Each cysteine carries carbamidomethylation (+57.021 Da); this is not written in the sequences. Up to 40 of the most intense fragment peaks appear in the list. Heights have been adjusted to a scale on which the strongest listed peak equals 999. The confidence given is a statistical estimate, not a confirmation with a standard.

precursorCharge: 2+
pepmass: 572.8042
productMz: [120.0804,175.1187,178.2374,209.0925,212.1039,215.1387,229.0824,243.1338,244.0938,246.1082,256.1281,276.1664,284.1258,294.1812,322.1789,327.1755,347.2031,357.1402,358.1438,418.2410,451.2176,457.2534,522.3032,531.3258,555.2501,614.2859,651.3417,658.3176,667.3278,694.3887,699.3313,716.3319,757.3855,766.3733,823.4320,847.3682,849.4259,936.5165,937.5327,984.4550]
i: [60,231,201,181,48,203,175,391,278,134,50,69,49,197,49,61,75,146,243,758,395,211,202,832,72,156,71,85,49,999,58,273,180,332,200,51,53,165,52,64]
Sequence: [Gln->pyro-Glu]-QPLEYIAATR - 0.99
Mods: cyclisation to pyroglutamate on the N-terminus
Elemental formula: C52H81N13O16
Theoretical neutral mass: 1143.5924 Da
Error: +1.2 ppm
Intensity explained: 61%
Backbone bonds with an ion: 8 of 9
Stretches of unproven order: Q1-P2
Peaks accounted for: y1 = 175.1187; b2 = 209.0925; int. LE-28 = 215.1387; int. LE = 243.1338; y2 = 276.1664; a3 = 294.1812; b3 = 322.1789; y3 = 347.2031; y4 = 418.2410; b4 = 451.2176; y5 = 531.3258; b5 = 614.2859; y6 = 694.3887; y7 = 823.4320; y8 = 936.5165

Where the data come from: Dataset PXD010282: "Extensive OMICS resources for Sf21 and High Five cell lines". The study covers Spodoptera frugiperda and Trichoplusia ni. Recorded for this sample: strain: High Five; material: cells; extract: tryptic peptides, high pH reversed-phase prefractionated; method: MaxQuant Andromeda peak list, HCD FTMS. The sample was digested using trypsin. Note that fragments of known charge are reported as if singly charged.